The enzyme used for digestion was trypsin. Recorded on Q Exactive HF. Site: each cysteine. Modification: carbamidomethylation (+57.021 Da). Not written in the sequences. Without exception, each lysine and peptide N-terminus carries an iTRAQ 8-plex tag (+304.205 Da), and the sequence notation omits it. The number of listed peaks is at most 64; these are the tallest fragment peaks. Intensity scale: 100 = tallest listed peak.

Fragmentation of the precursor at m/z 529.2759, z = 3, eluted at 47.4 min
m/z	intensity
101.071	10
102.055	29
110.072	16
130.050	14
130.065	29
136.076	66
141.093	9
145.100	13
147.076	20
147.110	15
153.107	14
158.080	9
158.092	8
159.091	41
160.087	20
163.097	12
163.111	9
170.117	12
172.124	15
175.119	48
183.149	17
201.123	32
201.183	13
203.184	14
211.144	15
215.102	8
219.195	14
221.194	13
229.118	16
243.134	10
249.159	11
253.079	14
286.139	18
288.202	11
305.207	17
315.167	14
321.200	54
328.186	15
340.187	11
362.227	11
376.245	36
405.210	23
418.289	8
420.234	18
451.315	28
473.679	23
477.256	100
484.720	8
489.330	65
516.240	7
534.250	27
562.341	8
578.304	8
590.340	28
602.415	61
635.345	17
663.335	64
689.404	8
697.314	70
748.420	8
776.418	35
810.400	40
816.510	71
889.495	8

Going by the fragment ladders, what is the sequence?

The precursor at m/z 529.2759, charge 3+, has a neutral mass of 1584.806 Da.

The y-ion series, read from the C-terminus, with a start of 19.018 (water plus a proton):
y1 175.119: +156.101 = R
y3 405.210: +230.091 = a mass that would fit E + T, or M + V
y4 534.250: +129.040 = E
y5 697.314: +163.064 = Y
y6 810.400: +113.086 = L/I
Remaining mass between the last y ion and MH+: 775.41 = an unassigned stretch

b ions, from the N-terminus, starting at a proton (1.007):
b1 362.227: +361.220 = G with the terminal +304.21
b2 477.256: +115.029 = D
b3 663.335: +186.079 = W
b4 776.418: +113.083 = L/I
b5 889.495: +113.077 = L/I

Together the steps give GDWLLYE{230.091}R, with each open stretch written as its mass. Leu and Ile weigh the same, so both are written L.

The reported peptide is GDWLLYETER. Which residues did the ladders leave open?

TE accounts for the 230.091 gap (calc. 230.090).
Peptide mass: 1584.809 Da (calculated).

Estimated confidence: 99%
Ion assignments: 175.119 is y1, 405.210 is y3, 534.250 is y4, 697.314 is y5, 810.400 is y6, 362.227 is b1, 477.256 is b2, 663.335 is b3, 776.418 is b4, 889.495 is b5, 158.092 is y1-NH3, 516.240 is y4-H2O, 635.345 is a3, 748.420 is a4, 102.055 is immonium E, 136.076 is immonium Y, 159.091 is immonium W